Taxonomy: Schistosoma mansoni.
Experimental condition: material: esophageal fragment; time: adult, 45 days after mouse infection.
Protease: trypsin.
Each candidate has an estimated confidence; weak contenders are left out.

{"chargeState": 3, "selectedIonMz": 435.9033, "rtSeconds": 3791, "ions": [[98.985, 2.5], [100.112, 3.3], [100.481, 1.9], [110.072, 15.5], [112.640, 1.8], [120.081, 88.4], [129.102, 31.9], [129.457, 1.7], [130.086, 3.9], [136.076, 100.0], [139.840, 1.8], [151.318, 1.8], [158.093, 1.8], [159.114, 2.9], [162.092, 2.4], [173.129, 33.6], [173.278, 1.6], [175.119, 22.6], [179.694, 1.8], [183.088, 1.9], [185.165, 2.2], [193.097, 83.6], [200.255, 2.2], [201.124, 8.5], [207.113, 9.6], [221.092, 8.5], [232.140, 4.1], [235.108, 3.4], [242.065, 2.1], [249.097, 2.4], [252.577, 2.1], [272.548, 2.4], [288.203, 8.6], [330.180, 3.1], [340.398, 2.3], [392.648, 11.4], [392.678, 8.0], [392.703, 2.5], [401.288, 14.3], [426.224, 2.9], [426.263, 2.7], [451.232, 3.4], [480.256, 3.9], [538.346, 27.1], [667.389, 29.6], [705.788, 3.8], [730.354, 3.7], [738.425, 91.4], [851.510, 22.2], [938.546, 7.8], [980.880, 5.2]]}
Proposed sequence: GYFSIAEHLLR
Certainty: high, 99%
Modified residues: none; Formula: C61H92N16O16; Calculated mass: 1304.6877 Da; Error: +0.3 ppm; Share of listed intensity explained: 82%; Bonds covered: 9 of 10; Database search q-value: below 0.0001; Order not fixed by the main ion series: G1-Y2
Peak identities: 175.119 [y1], 288.203 [y2], 401.288 [y3], 538.346 [y4], 667.389 [y5], 738.425 [y6], 851.510 [y7], 426.263 [y7^2], 938.546 [y8], 221.092 [b2], 158.093 [y1-NH3], 193.097 [a2], 173.129 [SI-CO internal], 201.124 [SI internal], 207.113 [FS-CO internal], 235.108 [FS internal], 451.232 [IAEH internal], 110.072 [imm(H)], 120.081 [imm(F)], 136.076 [imm(Y)]